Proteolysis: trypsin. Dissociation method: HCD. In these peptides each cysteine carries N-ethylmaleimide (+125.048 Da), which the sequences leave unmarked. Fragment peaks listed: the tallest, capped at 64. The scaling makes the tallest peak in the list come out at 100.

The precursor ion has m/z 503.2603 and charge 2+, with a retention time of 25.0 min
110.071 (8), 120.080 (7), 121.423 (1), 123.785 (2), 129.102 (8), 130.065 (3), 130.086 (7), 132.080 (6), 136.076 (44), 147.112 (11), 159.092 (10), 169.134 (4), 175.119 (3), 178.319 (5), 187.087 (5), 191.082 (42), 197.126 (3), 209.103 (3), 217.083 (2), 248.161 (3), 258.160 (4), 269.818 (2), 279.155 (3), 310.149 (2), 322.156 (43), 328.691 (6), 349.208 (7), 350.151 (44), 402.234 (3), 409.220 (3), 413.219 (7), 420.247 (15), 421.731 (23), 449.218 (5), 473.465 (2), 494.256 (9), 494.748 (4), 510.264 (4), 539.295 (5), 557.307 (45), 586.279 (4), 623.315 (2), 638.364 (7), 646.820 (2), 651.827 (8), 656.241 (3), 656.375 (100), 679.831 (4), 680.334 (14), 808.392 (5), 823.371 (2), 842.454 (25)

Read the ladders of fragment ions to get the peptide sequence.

The neutral mass of the precursor (m/z 503.2603, 2+) is 1004.506 Da.

Take water plus a proton (19.018) as the start and read the y series from the C-terminus:
y1 147.112: +128.094 = K
y2 248.161: +101.049 = T
y3 349.208: +101.047 = T
y4 420.247: +71.039 = A
y5 557.307: +137.060 = H
y6 656.375: +99.068 = V
y7 842.454: +186.079 = W
What is left from the last y ion to MH+: 163.06 = Y

For the b series, read from the N-terminus and start from a proton (1.007):
b2 350.151: +349.144 = a mass that would fit W + Y
b3 449.218: +99.067 = V
b4 586.279: +137.061 = H

The assignment is YWVHATTK, and calculation gives its mass as 1004.508 Da.

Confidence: very high
Peak identities:
656.38 y6
557.31 y5
136.08 imm Y
350.15 b2
322.16 a2
842.45 y7
421.73 y7++
420.25 y4
147.11 y1
159.09 imm W
494.26 prec-H2O++
129.10 y1-H2O
110.07 imm H
349.21 y3
130.09 y1-NH3
413.22 y7-NH3++
638.36 y6-H2O
328.69 y6++
539.30 y5-H2O
449.22 b3
586.28 b4
494.75 prec-NH3++
402.23 y4-H2O
209.10 HA internal
279.16 y5++
248.16 y2
409.22 VHAT internal